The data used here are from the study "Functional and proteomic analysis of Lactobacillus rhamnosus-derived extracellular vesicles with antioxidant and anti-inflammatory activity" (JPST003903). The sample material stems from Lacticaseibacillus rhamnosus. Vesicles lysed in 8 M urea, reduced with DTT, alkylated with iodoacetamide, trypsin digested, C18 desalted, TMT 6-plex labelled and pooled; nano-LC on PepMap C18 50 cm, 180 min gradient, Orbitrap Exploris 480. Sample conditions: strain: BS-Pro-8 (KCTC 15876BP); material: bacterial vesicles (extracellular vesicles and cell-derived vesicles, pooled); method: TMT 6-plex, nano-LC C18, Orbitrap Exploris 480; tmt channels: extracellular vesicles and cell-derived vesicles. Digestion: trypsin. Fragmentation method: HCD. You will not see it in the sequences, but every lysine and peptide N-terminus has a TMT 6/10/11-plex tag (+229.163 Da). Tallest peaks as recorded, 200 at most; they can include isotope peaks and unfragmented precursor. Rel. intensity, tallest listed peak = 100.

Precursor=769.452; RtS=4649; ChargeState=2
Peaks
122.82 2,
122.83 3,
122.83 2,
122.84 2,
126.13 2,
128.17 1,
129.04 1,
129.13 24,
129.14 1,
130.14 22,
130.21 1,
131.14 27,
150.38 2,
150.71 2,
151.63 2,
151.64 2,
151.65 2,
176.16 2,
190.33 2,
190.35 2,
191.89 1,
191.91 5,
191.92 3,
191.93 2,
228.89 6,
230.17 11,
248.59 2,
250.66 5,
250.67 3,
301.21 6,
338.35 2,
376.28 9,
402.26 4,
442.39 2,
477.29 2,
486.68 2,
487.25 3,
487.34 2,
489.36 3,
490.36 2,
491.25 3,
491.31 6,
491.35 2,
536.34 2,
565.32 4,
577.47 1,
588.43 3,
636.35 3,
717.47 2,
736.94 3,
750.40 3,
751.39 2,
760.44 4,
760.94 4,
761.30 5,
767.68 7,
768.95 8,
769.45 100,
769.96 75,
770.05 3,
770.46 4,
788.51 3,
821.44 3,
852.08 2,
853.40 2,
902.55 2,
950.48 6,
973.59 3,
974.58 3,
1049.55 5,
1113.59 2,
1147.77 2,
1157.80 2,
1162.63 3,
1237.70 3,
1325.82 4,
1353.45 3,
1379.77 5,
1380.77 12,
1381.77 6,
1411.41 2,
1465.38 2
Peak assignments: y1 = 376.28, y2 = 489.36, y3 = 588.43, y4 = 717.47, y5 = 788.51, y6 = 902.55, y7 = 973.59, y9 = 1237.70, b1 = 301.21, b2 = 402.26, b3 = 565.32, b4 = 636.35, b5 = 750.40, b6 = 821.44, b7 = 950.48, b8 = 1049.55, b9 = 1162.63, precursor-H2O^2 = 760.44, precursor^2 = 769.45, tag ion = 230.17, reporter = 126.13, reporter = 129.13, reporter = 129.14, reporter = 130.14, reporter = 131.14, y2+i = 490.36, precursor-H2O^2+i = 760.94, precursor^2+i = 769.96, precursor^2+2i = 770.46, y7+i = 974.58
Candidate peptides:
#1 ATYANAEVIK [99%]
Elemental formula: C64[13C]8H118N14[15N]2O20; Precursor neutral mass: 1536.889 Da; Residues whose order the peaks leave open: none